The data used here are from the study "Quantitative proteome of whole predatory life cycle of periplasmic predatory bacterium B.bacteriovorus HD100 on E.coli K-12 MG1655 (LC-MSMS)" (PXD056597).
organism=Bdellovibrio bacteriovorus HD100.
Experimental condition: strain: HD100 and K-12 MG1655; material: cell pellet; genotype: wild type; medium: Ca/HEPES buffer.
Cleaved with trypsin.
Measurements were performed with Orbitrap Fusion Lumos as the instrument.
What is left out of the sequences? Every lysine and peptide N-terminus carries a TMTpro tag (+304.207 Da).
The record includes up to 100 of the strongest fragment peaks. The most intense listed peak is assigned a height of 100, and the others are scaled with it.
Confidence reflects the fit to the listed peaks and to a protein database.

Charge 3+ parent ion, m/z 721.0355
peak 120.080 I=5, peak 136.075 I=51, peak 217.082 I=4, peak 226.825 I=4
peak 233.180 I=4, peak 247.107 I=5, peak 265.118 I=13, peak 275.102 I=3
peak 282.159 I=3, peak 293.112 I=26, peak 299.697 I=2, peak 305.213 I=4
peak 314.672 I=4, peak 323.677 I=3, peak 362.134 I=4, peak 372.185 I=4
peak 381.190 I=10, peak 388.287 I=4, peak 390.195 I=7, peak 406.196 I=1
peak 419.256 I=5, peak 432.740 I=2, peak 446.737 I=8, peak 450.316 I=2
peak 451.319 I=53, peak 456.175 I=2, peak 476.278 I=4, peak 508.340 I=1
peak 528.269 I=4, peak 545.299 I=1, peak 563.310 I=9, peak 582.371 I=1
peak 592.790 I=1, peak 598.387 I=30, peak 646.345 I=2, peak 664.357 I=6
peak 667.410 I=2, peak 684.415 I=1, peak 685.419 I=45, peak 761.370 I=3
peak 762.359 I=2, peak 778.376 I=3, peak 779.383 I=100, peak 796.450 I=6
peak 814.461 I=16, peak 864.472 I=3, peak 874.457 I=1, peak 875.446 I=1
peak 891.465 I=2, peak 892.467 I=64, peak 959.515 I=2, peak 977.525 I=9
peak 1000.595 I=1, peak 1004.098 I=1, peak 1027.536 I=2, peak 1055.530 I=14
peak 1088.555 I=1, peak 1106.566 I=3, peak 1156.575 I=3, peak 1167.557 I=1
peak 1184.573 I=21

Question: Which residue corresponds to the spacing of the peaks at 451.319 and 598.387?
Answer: The two peaks differ by 147.068; this matches phenylalanine (F), residue mass 147.068.

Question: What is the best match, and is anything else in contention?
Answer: NGSTDIYEYESFK
Match probability: 99%

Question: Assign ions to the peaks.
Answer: 120.080 -> F immonium; 136.075 -> Y immonium; 217.082 -> int(TD); 265.118 -> int(YE-CO); 275.102 -> int(YE-H2O); 293.112 -> int(YE); 299.697 -> y2 2+; 305.213 -> intact tag; 406.196 -> int(IYE); 419.256 -> b1; 451.319 -> y1; 456.175 -> int(YEY); 476.278 -> b2; 545.299 -> b3-H2O; 563.310 -> b3; 598.387 -> y2; 646.345 -> b4-H2O; 664.357 -> b4; 667.410 -> y3-H2O; 685.419 -> y3; 761.370 -> b5-H2O; 762.359 -> b5-NH3; 779.383 -> b5; 796.450 -> y4-H2O; 814.461 -> y4; 864.472 -> a6; 874.457 -> b6-H2O; 875.446 -> b6-NH3; 892.467 -> b6; 959.515 -> y5-H2O; 977.525 -> y5; 1027.536 -> a7; 1055.530 -> b7; 1088.555 -> y6-H2O; 1106.566 -> y6; 1156.575 -> a8; 1167.557 -> b8-NH3; 1184.573 -> b8

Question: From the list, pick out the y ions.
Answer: y1, y2, y3, y4, y5 and y6.

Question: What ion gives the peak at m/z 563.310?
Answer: The ion at m/z 563.310 is b3, corresponding to the first 3 residues (NGS), charge 1+.